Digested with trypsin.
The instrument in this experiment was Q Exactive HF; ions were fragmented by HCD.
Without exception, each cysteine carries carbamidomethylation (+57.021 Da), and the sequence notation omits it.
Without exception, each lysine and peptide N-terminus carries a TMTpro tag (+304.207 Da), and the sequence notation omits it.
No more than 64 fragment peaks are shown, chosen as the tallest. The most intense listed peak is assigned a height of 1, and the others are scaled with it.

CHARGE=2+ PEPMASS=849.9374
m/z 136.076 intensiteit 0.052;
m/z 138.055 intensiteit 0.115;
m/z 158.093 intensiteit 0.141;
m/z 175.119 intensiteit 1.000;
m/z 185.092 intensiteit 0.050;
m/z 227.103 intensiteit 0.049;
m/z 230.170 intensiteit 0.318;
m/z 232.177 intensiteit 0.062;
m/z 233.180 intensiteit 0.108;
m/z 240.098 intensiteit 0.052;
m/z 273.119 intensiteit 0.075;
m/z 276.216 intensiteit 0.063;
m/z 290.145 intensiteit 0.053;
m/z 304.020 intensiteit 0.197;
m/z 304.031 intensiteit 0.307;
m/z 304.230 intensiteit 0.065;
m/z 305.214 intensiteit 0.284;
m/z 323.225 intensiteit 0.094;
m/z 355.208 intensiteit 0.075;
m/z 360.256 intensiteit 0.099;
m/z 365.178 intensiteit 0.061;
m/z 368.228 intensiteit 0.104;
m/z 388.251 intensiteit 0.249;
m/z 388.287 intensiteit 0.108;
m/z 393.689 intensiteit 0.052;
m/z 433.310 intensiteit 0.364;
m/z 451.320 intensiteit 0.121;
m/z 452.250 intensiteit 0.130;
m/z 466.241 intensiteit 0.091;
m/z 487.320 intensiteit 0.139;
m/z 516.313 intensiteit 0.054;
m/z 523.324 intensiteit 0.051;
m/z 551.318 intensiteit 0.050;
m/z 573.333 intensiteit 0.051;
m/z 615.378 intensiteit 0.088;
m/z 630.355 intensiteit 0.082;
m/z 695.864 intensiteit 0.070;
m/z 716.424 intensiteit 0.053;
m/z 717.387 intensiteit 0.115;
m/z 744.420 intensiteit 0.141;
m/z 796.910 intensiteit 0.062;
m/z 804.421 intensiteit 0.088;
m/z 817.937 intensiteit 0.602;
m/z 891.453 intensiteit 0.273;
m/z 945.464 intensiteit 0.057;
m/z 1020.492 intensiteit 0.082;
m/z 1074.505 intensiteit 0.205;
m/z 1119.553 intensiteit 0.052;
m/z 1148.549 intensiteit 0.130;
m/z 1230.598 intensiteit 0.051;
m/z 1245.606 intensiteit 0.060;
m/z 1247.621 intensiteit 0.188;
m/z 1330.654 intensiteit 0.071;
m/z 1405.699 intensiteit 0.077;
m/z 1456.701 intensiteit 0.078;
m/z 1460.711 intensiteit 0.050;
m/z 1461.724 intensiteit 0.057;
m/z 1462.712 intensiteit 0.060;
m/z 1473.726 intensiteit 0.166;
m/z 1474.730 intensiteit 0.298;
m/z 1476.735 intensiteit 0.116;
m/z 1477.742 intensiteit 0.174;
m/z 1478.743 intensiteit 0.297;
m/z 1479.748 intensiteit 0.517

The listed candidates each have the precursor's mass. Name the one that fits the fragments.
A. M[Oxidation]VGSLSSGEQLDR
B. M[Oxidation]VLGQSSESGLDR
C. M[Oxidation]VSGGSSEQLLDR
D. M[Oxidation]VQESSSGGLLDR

Candidate D. Match counts for b and y ions: 6 for A, 6 for B, 7 for C and 13 for D.

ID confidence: near certain
Identified fragments:
y1-NH3	158.093
y1	175.119
y2-NH3	273.119
y2	290.145
intact tag	305.214
b1	452.250
b2-CH4SO	487.320
y4	516.313
a2	523.324
b2	551.318
y5	573.333
b3-CH4SO	615.378
y6	630.355
y7	717.387
b4-CH4SO	744.420
y8	804.421
p-CH4SO++	817.937
y9	891.453
y10	1020.492
b9-CH4SO	1119.553
y11	1148.549
y12-NH3	1230.598
y12	1247.621